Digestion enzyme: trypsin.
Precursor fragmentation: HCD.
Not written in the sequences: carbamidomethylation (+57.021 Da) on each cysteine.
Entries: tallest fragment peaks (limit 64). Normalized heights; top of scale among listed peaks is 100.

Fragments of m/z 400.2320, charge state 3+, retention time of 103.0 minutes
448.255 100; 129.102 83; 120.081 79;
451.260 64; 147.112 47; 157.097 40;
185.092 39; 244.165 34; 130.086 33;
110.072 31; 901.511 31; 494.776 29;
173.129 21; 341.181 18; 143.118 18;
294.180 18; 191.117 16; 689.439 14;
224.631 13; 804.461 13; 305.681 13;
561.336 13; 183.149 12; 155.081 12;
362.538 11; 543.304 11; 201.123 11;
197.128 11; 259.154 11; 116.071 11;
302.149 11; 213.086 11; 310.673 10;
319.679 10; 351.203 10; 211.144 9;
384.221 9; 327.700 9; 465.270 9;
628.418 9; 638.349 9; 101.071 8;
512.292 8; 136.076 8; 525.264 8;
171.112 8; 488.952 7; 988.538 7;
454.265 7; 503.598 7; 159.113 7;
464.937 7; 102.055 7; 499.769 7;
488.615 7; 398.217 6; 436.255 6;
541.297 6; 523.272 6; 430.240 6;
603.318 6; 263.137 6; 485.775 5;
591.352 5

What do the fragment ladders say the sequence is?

Precursor at m/z 400.2320 and 3+, hence neutral mass 1197.674 Da.

The y series is read from the C-terminus and starts from water plus a proton (19.018):
y1 147.112: +128.094 = K
y2 294.180: +147.068 = F
y3 351.203: +57.023 = G
y4 448.255: +97.052 = P
y5 561.336: +113.081 = L/I
y6 689.439: +128.103 = K
y7 804.461: +115.022 = D
y8 901.511: +97.050 = P
y9 988.538: +87.027 = S
Last y -> MH+ (whole peptide): 210.14 = a gap (could be L/I + P, in either order)

The b series goes from the N-terminus, and its starting value is a proton (1.007):
b2 211.144: +210.137 = a gap (could be L/I + P, in either order)
b? 638.349: +427.205 = a gap, not read here

So far the sequence reads {210.137}SPDKLPGFK, with masses in place of the unread parts. I and L are not distinguished.

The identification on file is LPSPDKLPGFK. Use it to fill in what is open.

LP accounts for the 210.137 gap (calc. 210.137).
The whole peptide comes to 1197.676 Da, against 1197.674 measured.

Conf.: 0.99
Peaks accounted for: 147.112 [y1]; 294.180 [y2]; 351.203 [y3]; 448.255 [y4]; 224.631 [y4^2]; 561.336 [y5]; 689.439 [y6]; 804.461 [y7]; 901.511 [y8]; 451.260 [y8^2]; 988.538 [y9]; 494.776 [y9^2]; 543.304 [y10^2]; 362.538 [y10^3]; 211.144 [b2]; 638.349 [b6]; 319.679 [b6^2]; 129.102 [y1-H2O]; 130.086 [y1-NH3]; 485.775 [y9-H2O^2]; 310.673 [b6-H2O^2]; 183.149 [a2]; 155.081 [PG internal]; 157.097 [PS-CO internal]; 185.092 [PS internal]; 213.086 [PD internal]; 302.149 [PGF internal]; 341.181 [PDK internal]; 454.265 [PDKL internal]; 525.264 [PSPDK internal]; 120.081 [imm. F]